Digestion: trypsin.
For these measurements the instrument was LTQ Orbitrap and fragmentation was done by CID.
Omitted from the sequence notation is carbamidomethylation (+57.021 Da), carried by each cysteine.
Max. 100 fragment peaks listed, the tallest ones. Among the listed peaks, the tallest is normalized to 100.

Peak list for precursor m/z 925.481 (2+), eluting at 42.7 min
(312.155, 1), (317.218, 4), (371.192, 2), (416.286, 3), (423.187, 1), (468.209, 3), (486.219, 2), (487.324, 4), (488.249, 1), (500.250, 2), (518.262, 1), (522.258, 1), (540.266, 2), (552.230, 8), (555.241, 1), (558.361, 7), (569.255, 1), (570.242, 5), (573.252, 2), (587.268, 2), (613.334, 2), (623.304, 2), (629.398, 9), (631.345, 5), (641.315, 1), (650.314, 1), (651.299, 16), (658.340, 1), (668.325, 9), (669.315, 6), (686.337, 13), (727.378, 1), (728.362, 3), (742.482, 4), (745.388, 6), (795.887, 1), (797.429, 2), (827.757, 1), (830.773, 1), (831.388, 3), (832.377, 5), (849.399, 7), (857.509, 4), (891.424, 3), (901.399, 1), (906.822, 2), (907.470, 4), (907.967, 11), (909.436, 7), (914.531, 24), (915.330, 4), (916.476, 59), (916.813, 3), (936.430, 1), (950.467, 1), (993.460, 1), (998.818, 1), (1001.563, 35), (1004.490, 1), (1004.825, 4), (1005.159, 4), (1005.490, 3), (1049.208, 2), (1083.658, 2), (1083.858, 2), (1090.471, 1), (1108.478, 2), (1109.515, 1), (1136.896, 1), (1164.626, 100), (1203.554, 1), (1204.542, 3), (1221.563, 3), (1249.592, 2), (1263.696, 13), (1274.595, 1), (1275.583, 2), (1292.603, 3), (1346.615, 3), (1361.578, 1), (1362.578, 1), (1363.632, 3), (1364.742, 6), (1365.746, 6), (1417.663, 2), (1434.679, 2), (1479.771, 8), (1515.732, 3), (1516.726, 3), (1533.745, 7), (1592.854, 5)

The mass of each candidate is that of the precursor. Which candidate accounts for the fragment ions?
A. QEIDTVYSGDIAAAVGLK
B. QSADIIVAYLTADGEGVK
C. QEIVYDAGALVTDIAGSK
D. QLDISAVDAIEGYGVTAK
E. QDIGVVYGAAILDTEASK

Choice A (QEIDTVYSGDIAAAVGLK).

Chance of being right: 0.99
Marked peaks: 317.218: y3, 371.192: b3, 416.286: y4, 468.209: b4-H2O, 486.219: b4, 487.324: y5, 558.361: y6, 569.255: b5-H2O, 570.242: b5-NH3, 587.268: b5, 629.398: y7, 658.340: a6, 668.325: b6-H2O, 669.315: b6-NH3, 686.337: b6, 742.482: y8, 831.388: b7-H2O, 832.377: b7-NH3, 849.399: b7, 857.509: y9, 914.531: y10, 916.476: parent-H2O 2+, 936.430: b8, 993.460: b9, 1001.563: y11, 1090.471: b10-H2O, 1108.478: b10, 1164.626: y12, 1203.554: b11-H2O, 1204.542: b11-NH3, 1221.563: b11, 1263.696: y13, 1274.595: b12-H2O, 1275.583: b12-NH3, 1292.603: b12, 1346.615: b13-NH3, 1363.632: b13, 1364.742: y14, 1365.746: y14 M+1, 1434.679: b14, 1479.771: y15, 1515.732: b15-H2O, 1516.726: b15-NH3, 1533.745: b15, 1592.854: y16